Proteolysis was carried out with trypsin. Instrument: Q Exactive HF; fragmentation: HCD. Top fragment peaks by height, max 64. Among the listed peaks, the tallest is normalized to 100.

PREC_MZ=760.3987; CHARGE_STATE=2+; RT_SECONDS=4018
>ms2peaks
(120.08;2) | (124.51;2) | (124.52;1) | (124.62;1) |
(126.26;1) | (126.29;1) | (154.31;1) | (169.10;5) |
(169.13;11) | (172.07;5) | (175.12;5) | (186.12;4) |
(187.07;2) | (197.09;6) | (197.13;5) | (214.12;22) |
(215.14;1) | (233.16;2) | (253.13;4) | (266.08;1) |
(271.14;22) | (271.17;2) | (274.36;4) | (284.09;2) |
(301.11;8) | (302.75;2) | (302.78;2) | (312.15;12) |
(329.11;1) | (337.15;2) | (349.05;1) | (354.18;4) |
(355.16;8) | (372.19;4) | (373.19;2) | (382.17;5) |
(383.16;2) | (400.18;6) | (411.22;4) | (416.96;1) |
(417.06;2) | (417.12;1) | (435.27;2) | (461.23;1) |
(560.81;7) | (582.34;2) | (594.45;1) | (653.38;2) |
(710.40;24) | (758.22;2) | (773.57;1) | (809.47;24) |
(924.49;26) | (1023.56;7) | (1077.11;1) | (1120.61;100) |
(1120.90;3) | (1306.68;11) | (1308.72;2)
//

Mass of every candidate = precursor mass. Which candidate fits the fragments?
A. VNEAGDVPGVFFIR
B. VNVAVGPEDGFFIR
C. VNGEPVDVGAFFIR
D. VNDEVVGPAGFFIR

Option C, VNGEPVDVGAFFIR. Matched b and y ions by option: 5 for A, 5 for B, 14 for C and 6 for D.

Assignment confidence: almost certain, 99%
Peaks accounted for: 175.12 = y1, 435.27 = y3, 582.34 = y4, 653.38 = y5, 710.40 = y6, 809.47 = y7, 924.49 = y8, 1023.56 = y9, 1120.61 = y10, 560.81 = y10^2, 1306.68 = y12, 214.12 = b2, 271.14 = b3, 400.18 = b4, 271.17 = y2-NH3, 197.09 = b2-NH3, 253.13 = b3-H2O, 382.17 = b4-H2O, 383.16 = b4-NH3, 186.12 = a2, 372.19 = a4, 169.13 = int. PV-CO, 172.07 = int. NG, 187.07 = int. GE, 197.13 = int. PV, 301.11 = int. NGE, 312.15 = int. PVD, 411.22 = int. PVDV, 120.08 = imm. F